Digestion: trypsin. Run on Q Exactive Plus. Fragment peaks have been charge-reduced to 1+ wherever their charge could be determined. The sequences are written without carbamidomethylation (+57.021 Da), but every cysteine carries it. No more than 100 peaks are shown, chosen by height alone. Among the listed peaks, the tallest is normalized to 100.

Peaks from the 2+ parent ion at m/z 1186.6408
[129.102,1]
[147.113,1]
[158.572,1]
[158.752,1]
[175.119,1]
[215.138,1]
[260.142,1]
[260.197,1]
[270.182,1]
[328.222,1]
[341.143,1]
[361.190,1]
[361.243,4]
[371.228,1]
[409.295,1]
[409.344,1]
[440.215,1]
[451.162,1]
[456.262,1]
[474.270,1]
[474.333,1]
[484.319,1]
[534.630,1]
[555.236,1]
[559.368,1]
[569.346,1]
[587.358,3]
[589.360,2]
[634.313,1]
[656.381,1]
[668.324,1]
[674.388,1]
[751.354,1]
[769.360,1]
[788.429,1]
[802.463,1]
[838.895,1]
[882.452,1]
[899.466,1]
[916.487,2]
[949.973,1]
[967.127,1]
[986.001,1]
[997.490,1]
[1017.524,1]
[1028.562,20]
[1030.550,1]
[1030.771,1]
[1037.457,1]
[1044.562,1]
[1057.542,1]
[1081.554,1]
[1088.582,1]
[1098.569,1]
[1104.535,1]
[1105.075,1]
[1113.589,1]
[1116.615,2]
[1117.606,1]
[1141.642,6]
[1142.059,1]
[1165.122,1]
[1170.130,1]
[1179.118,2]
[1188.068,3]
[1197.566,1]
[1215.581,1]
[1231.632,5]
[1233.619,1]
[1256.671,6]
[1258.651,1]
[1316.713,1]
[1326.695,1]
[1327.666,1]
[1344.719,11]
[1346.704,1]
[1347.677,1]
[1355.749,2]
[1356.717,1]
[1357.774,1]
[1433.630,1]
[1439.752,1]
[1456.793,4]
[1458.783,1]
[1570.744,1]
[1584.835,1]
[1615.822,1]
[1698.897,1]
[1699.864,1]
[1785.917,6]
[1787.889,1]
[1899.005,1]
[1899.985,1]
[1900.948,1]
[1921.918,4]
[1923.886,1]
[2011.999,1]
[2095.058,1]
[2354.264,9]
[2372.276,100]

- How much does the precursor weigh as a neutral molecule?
  The neutral mass is 2371.267 Da, from (m/z − 1.00728) × 2.

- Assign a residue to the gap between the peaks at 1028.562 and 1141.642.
  Taking the difference yields 113.080, in agreement with leucine or isoleucine (L/I), residue mass 113.084.

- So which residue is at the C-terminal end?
  K, lysine.

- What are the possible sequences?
  MKTILSNQTVDIPENVDITLK 99%

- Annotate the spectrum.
  147.113 y1+ +K, 260.197 y2+ +L, 361.243 y3+ +T, 474.333 y4+ +I, 589.360 y5+ +D, 802.463 y7+ +NV, 1028.562 y9+ +PE, 1141.642 y10+ +I, 1256.671 y11+ +D, 1355.749 y12+ +V, 1456.793 y13+ +T, 1584.835 y14+ +Q, 1698.897 y15+ +N, 1785.917 y16+ +S, 1899.005 y17+ +L, 260.142 b2+ +MK, 361.190 b3+ +T, 474.270 b4+ +I, 587.358 b5+ +L, 674.388 b6+ +S, 788.429 b7+ +N, 916.487 b8+ +Q, 1017.524 b9+ +T, 1116.615 b10+ +V, 1231.632 b11+ +D, 1344.719 b12+ +I, 949.973 b17++, 2011.999 b18+ +I, 1113.589 b20++ +TL, 129.102 y1-H2O+, 1439.752 y13-NH3+, 456.262 b4-H2O+, 569.346 b5-H2O+, 656.381 b6-H2O+, 899.466 b8-NH3+, 1326.695 b12-H2O+, 2095.058 b19-H2O+, 1105.075 b20-NH3++, 2372.276 precursor+, 215.138 TI internal, 328.222 TIL internal, 341.143 PEN internal, 440.215 PENV internal, 555.236 PENVD internal, 668.324 PENVDI internal

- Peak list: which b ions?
  b2, b3, b4, b5, b6, b7, b8, b9, b10, b11, b12, b17, b18 and b20.